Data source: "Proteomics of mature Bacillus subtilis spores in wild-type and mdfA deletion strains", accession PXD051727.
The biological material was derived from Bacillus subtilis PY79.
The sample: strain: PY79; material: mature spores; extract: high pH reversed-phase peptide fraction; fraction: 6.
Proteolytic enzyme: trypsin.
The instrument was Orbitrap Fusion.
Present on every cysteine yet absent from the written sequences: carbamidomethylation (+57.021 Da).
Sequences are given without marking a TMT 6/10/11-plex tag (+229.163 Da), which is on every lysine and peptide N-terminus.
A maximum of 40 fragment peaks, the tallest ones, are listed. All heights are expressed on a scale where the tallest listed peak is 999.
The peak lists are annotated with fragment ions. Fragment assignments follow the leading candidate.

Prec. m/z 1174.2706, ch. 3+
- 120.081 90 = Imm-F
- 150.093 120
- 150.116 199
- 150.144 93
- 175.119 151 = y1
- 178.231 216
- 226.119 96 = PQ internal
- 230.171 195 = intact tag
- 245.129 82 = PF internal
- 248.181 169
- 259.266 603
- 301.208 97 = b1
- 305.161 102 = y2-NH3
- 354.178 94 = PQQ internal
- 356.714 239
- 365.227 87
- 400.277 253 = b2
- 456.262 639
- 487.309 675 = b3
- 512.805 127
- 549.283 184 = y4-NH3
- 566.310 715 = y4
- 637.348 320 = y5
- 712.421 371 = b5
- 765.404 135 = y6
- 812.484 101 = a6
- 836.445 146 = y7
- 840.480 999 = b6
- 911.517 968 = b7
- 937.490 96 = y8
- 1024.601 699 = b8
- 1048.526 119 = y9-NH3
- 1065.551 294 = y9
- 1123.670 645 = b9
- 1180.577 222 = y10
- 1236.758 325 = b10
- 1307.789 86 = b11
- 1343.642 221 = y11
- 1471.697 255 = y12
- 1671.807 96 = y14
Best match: AVSPQQAIVIADQNNASIQYDQTAQAPFFR
Probability correct: 99%
Mass error: -1.4 ppm
Matched intensity: 78%
Cleavages seen: 21 of 29
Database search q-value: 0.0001
Order not shown by the fragments: P4-Q5, D12-A16, S17-I18, P27-F29